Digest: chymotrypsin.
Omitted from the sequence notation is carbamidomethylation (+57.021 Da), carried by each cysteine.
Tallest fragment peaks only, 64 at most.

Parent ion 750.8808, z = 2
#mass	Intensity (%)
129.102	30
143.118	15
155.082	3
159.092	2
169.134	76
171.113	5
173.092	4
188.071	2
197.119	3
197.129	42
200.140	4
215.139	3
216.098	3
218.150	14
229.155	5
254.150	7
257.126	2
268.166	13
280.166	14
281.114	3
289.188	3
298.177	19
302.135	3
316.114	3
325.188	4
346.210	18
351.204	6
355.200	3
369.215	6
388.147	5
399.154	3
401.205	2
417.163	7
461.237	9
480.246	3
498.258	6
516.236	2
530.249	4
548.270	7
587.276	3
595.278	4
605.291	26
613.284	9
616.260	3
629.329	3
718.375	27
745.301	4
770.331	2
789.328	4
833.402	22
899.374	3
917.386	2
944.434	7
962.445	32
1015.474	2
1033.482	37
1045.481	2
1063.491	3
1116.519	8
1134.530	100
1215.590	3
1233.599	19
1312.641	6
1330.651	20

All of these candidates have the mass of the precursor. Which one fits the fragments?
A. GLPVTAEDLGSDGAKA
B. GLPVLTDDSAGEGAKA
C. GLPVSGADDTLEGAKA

Best fit: A
Tally of matched b and y ions: 15 for A, 8 for B and 8 for C.

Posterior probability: 0.99
Peaks accounted for: 143.118 a2, 155.082 TA-18 internal, 169.134 PV-28 internal, 171.113 b2, 173.092 TA internal, 197.129 PV internal, 200.140 y2-18, 218.150 y2, 268.166 b3, 280.166 PVT-18 internal, 289.188 y3, 298.177 PVT internal, 302.135 TAE internal, 316.114 AED internal, 346.210 y4, 369.215 PVTA internal, 401.205 VTAE internal, 417.163 TAED internal, 461.237 y5, 498.258 PVTAE internal, 548.270 y6, 587.276 y7-18, 605.291 y7, 613.284 PVTAED internal, 718.375 y8, 833.402 y9, 944.434 y10-18, 962.445 y10, 1015.474 y11-18, 1033.482 y11, 1116.519 y12-18, 1134.530 y12, 1215.590 y13-18, 1233.599 y13, 1312.641 y14-18, 1330.651 y14